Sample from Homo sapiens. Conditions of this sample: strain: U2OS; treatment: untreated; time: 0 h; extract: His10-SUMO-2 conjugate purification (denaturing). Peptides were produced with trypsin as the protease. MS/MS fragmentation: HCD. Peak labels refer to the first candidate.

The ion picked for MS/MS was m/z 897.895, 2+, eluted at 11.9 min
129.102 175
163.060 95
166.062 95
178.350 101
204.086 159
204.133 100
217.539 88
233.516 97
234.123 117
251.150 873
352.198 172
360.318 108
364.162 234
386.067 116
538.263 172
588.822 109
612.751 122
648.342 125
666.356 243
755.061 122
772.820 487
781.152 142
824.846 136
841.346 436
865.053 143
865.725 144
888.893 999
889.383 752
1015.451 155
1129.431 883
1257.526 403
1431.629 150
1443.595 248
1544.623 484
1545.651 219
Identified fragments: {"888.893": "prec-H2O++", "1129.431": "y9", "251.150": "b2", "889.383": "prec-NH3++", "772.820": "y13++", "1544.623": "y13", "841.346": "y14++", "1257.526": "y10", "1443.595": "y12", "666.356": "b6", "364.162": "y3", "129.102": "y1-H2O", "352.198": "b3", "538.263": "b5", "1431.629": "b12", "824.846": "b14++", "648.342": "b6-H2O", "204.133": "y2"}
Possible sequences:
1. IHTGEKPYEC(cam)SEC(cam)GK 0.90
Molecular formula: C74H115N21O27S2
Intensity explained: 77%
Stretches of unproven order: G4-E5, P7-E12